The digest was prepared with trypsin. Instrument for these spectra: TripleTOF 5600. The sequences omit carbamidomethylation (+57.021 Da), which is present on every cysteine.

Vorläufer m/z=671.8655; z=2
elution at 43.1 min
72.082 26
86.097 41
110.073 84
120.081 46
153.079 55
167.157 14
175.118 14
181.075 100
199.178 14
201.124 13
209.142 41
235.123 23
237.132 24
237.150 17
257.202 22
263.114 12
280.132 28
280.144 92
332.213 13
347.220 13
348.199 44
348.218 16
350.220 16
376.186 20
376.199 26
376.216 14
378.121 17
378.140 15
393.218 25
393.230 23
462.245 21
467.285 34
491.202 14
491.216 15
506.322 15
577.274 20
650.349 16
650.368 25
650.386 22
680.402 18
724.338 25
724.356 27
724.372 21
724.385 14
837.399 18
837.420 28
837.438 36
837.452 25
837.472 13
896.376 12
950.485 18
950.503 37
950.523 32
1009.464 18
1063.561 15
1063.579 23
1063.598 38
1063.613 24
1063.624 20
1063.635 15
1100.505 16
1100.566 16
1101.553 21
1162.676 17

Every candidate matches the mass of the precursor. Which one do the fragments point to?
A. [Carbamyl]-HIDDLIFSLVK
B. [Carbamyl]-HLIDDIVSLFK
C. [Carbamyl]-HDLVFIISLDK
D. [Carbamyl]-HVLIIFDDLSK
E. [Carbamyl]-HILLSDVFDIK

Option D. Matching b and y ions: 2 for A, 2 for B, 2 for C, 9 for D and 2 for E.

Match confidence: 0.90
Peak annotations:
* 181.08 = b1
* 280.14 = b2
* 110.07 = imm(H)
* 153.08 = a1
* 120.08 = imm(F)
* 86.10 = imm(L/I)
* 1063.60 = y9
* 837.44 = y7
* 950.52 = y8
* 724.36 = y6
* 72.08 = imm(V)
* 393.23 = b3
* 376.19 = internal-IFD
* 577.27 = y5
* 1162.68 = y10
* 491.22 = internal-IFDD